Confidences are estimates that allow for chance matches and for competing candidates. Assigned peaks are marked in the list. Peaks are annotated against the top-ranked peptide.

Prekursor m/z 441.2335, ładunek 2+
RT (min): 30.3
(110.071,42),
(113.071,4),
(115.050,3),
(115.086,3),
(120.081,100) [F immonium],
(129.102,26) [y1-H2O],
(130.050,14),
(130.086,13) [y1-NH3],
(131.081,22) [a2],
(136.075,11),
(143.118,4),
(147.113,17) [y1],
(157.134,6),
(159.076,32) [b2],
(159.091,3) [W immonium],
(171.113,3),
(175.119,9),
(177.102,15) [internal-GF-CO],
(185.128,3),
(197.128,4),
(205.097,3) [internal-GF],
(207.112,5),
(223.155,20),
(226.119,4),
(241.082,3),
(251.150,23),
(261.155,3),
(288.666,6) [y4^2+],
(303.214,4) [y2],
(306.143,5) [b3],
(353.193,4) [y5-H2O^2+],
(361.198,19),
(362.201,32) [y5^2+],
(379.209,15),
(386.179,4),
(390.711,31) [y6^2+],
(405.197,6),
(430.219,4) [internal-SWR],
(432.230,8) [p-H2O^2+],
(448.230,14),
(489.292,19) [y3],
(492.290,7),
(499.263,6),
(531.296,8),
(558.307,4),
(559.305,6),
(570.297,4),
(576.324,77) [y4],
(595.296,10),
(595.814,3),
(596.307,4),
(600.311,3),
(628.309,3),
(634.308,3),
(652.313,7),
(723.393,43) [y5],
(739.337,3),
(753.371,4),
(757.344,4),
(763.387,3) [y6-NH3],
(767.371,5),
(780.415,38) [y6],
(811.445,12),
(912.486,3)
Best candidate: TGFSWRK
Conf.: 0.99
Modifications: none | Formula: C41H60N12O10 | Matched intensity: 61% | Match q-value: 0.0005 | Specificity: one end was not made by the enzyme | Order not shown by the fragments: none

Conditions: Organisms in this study: Homo sapiens and Mus musculus. Sample details: strain: C57BL/6; material: cerebellum; genotype: Sacs knockout; extract: whole tissue lysate (8 M urea); method: Orbitrap Exploris 480. Protease: trypsin. MS/MS fragmentation: HCD.